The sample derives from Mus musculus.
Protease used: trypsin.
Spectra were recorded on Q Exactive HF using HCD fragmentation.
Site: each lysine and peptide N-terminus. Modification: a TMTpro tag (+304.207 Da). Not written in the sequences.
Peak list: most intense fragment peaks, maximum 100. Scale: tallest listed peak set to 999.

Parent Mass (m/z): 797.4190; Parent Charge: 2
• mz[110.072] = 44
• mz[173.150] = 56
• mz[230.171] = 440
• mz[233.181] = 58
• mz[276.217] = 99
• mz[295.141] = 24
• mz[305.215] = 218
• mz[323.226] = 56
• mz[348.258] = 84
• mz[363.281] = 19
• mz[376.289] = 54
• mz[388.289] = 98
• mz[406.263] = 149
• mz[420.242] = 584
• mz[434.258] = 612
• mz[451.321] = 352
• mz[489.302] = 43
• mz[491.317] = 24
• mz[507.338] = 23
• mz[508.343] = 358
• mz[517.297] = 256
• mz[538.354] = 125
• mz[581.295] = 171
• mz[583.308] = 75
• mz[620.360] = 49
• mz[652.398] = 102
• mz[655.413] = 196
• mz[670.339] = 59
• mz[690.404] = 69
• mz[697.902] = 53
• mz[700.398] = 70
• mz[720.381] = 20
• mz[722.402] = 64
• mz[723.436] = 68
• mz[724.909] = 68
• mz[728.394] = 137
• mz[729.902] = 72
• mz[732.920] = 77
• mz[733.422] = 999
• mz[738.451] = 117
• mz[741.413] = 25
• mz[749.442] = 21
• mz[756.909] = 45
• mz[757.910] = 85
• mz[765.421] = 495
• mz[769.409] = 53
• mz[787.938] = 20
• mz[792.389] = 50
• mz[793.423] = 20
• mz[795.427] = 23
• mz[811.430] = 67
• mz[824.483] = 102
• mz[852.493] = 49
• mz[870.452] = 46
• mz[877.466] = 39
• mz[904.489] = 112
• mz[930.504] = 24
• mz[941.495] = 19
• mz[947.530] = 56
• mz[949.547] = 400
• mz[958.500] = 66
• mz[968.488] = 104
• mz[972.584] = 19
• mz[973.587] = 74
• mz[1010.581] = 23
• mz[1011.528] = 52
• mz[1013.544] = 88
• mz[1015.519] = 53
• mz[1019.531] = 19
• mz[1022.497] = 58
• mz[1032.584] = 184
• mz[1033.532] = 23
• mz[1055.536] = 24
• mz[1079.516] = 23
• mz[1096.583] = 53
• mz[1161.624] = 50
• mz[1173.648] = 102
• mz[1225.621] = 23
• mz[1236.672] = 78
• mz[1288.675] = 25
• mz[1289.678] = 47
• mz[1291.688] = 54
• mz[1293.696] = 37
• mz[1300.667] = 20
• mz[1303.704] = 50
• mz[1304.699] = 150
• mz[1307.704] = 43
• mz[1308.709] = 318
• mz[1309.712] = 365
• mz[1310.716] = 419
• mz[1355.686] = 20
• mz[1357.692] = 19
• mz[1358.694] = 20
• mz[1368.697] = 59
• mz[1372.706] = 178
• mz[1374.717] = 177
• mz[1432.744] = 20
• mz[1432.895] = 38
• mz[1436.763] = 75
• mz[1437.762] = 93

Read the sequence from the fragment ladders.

The precursor at m/z 797.4190 with charge 2+ has a neutral mass of 1592.823 Da.

With water plus a proton (19.018) as the starting point, the y ladder from the C-terminus reads:
y1 451.321: +432.303 = K(+304.21)
y2 508.343: +57.022 = G
y3 655.413: +147.070 = F
y ion 1013.544: +358.131 = a stretch of undetermined residues
Intact peptide (MH+) less the final y ion: 580.29 = a gap, perhaps E + M(+15.99), after taking off the terminal +304.21

Reading the b ions from the N-terminus, with a proton (1.007) as the start:
b1 434.258: +433.251 = E with the terminal +304.21
b2 581.295: +147.037 = M(+15.99)
b4 792.389: +211.094 = a gap, perhaps N + P

b 792.389 plus y 655.413 differs from the neutral mass plus two protons by 147.04 = M(+15.99)

Partial sequence: EM[Oxidation][gap 211.094]M[Oxidation]FGK.

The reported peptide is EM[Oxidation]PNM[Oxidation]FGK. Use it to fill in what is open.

- PN: calculated 211.096, observed 211.094
Whole peptide: calculated 1592.819 Da, measured 1592.823.

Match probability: 0.99
What each peak is:
305.215 cleaved tag
406.263 a1
434.258 b1
451.321 y1
491.317 y2-NH3
508.343 y2
517.297 b2-CH4SO
581.295 b2
655.413 y3
728.394 b4-CH4SO
738.451 y4-CH4SO
765.421 prec-CH4SO^2+
792.389 b4
852.493 y5-CH4SO
949.547 y6-CH4SO
1013.544 y6
1022.497 b6-CH4SO
1079.516 b7-CH4SO
1096.583 y7-CH4SO